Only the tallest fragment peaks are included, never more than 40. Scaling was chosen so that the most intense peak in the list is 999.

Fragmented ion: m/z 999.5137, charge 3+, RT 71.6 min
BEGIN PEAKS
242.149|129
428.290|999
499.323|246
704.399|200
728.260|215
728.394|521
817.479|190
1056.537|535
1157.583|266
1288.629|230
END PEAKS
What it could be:
1) SKIVEFLQSFDEITAMTGDGVNDAPALK (prob. 90%)
Calculated monoisotopic mass: 2995.4849 Da; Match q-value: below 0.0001; Protein match: Sarcoplasmic/endoplasmic reticulum calcium ATPase 2 (Atp2a2, O55143); Protein positions: 684-711; Taxon: Mus musculus; Measured neutral mass: 2995.519 Da; Order not fixed by the main ion series: S1-V4, E5-F6, Q8-A15, G18-V21, N22-D23, A24-K28
Fragment annotation: 428.290 b4, 1056.537 y11, 728.394 y7, 1157.583 y12, 499.323 y5, 1288.629 y13, 704.399 b6, 817.479 b7, 242.149 internal LQ

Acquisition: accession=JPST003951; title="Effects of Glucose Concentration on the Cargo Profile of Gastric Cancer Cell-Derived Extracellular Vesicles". Origin (species): Mus musculus. The study asks how glucose availability shapes the cargo of extracellular vesicles released by gastric cancer cells. GAN-KP mouse gastric cancer cells were cultured in normal glucose, high glucose or long-term high glucose (a model of chronic diabetes), and EVs from the conditioned media were profiled by proteomics and transcriptomics. Sample conditions: strain: GAN-KP gastric cancer cells; material: extracellular vesicles from conditioned medium. Proteins were digested with trypsin. MS/MS acquired on Q Exactive.